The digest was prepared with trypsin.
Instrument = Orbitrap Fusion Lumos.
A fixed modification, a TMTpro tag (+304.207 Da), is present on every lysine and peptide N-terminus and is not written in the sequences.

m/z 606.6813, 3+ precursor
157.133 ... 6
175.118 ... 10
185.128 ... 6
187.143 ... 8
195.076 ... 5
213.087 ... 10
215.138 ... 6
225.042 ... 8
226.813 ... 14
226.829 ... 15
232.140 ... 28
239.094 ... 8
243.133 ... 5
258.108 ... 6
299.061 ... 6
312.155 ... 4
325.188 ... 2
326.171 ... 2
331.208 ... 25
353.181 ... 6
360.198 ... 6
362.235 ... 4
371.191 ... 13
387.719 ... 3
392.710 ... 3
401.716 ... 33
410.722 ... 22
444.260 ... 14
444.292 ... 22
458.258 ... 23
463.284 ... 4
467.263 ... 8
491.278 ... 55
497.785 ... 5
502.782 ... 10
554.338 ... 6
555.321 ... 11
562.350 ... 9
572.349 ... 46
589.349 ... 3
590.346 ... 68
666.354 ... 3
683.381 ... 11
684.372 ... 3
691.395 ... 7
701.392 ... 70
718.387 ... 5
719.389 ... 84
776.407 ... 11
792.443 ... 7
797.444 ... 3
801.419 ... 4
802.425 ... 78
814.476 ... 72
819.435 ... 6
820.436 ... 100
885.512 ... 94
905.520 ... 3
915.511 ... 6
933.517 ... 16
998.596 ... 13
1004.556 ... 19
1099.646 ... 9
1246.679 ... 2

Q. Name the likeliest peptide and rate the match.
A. GEVETIALEQLVGR [very high, 99%]

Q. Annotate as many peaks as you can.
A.
y1 +R	175.118
y2 +G	232.140
y3 +V	331.208
y4 +L	444.292
y5 +Q	572.349
y6 +E	701.392
y7 +L	814.476
y8 +A	885.512
y9 +I	998.596
y10 +T	1099.646
b1 +G	362.235
b2 +E	491.278
b3 +V	590.346
b4 +E	719.389
b5 +T	820.436
b6 +I	933.517
b7 +A	1004.556
b9 +LE	1246.679
y5-NH3	555.321
y6-H2O	683.381
y6-NH3	684.372
y7-NH3	797.444
b5-H2O	802.425
b6-H2O	915.511
a2	463.284
a3	562.350
a4	691.395
a5	792.443
a6	905.520
int. IA-CO	157.133
int. IA	185.128
int. TI-CO	187.143
int. TI	215.138
int. LE	243.133
int. EQ	258.108
int. LEQ-H2O	353.181
int. LEQ	371.191

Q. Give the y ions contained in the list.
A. y1, y2, y3, y4, y5, y6, y7, y8, y9 and y10.

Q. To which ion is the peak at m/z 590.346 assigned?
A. The peak at m/z 590.346 belongs to b3, i.e. the first 3 residues (GEV), charge 1+.

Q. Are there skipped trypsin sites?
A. No, none.